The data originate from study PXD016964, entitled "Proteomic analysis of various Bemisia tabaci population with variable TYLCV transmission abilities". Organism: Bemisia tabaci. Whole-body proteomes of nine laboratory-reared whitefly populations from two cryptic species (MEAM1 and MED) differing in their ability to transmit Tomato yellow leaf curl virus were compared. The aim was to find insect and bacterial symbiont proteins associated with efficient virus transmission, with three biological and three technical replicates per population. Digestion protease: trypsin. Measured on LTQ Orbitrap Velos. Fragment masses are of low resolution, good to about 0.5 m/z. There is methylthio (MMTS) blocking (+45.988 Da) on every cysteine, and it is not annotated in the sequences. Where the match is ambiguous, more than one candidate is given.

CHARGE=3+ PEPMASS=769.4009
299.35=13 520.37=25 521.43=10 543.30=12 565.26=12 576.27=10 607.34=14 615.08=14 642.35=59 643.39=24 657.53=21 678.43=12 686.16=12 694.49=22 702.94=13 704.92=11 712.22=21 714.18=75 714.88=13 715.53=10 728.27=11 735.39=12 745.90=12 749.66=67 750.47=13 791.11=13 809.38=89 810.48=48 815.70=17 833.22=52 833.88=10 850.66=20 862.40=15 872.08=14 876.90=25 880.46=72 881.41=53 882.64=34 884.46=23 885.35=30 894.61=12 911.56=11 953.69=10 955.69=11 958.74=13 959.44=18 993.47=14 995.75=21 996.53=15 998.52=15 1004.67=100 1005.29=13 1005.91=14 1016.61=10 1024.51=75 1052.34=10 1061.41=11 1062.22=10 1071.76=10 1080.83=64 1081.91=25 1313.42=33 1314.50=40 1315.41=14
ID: GQLPFVELNGEEIADSSFIIK (99%)
PTMs: none | Monoisotopic mass: 2305.1842 Da | Mass error: -1.4 ppm | Share of listed intensity explained: 54% | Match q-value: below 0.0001 | From protein: Failed axon connections (BEMITA_LOCUS5157, A0A9P0A5B6) | Position in protein: 53-73 | Measured neutral mass: 2305.181 Da | Stretches of unproven order: G1-L3, P4-F5, E7-L8, G10-E12, F18-I20
Peak identities: 520.37 [y4], 521.43 [y4 isotope], 543.30 [b5], 607.34 [y5], 642.35 [b6], 643.39 [b6 isotope], 657.53 [b12++], 694.49 [y6], 702.94 [y13-H2O++], 704.92 [b13-H2O++], 714.18 [b13++], 749.66 [b14++], 809.38 [y7], 810.48 [y7 isotope], 833.22 [y15++], 850.66 [b16++], 862.40 [y8-H2O], 880.46 [y8], 884.46 [b8], 993.47 [y9], 998.52 [b9], 1004.67 [y18++], 1071.76 [b20-H2O++], 1080.83 [b20++]